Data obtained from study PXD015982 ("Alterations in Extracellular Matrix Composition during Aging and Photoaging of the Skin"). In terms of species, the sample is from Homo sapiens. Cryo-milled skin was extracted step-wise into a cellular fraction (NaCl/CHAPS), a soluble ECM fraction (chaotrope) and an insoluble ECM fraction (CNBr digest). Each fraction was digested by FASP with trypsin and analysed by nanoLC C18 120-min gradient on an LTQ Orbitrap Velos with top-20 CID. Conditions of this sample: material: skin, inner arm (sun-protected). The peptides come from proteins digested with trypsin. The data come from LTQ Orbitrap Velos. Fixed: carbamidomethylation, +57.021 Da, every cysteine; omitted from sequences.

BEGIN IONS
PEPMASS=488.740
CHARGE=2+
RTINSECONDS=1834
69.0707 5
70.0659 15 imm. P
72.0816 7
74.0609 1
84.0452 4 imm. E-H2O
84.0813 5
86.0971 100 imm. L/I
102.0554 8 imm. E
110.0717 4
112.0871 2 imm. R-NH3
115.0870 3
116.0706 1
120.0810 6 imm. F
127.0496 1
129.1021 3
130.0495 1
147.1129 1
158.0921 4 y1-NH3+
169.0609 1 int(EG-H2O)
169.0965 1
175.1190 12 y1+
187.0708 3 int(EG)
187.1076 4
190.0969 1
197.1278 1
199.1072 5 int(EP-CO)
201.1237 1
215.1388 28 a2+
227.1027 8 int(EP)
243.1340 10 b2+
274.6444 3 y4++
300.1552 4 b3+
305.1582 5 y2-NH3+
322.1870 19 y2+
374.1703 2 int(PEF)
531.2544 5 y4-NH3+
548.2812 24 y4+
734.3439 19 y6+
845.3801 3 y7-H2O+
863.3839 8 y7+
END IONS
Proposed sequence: IEGEPEFR, 99%
PTMs: none | Calculated monoisotopic mass: 975.4662 Da | Explained intensity: 88% | Cleavages seen: 6 of 7 | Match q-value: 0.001 | Residues the ladder does not order: P5-E6